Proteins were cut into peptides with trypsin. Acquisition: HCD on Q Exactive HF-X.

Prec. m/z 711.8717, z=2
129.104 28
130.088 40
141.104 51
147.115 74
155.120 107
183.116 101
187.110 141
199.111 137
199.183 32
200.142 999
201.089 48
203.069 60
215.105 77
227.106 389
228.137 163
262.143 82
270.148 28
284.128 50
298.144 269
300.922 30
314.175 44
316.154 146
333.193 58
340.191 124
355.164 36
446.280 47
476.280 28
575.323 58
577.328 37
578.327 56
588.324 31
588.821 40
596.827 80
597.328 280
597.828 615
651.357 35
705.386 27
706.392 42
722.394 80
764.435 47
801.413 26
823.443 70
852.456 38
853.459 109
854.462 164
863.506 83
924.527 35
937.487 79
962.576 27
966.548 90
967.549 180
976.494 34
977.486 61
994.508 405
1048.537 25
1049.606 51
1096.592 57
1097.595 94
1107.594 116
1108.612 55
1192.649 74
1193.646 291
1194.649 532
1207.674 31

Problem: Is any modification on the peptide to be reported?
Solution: The answer is no.

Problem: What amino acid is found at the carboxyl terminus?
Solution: R (arginine).

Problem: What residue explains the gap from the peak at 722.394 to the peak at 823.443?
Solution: They sit 101.049 apart, and that matches threonine (T) (residue mass 101.048).

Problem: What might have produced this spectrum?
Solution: DSLLGNTFEISAR
ID confidence: secure
Competing matches: -

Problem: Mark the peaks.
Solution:
mz,ion
203.069,b2+
298.144,b3-H2O+
316.154,b3+
333.193,y3+
446.280,y4+
575.323,y5+
722.394,y6+
823.443,y7+
937.487,y8+
976.494,y9-H2O+
977.486,y9-NH3+
994.508,y9+
1107.594,y10+

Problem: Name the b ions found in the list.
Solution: b2 and b3.

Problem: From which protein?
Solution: 23S rRNA (Uracil(1939)-C(5))-methyltransferase RlmD (CKN69_01760, A0A7Z8D1E0, Carnobacterium divergens), residues 274 to 286.

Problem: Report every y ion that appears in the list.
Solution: y3, y4, y5, y6, y7, y8, y9 and y10.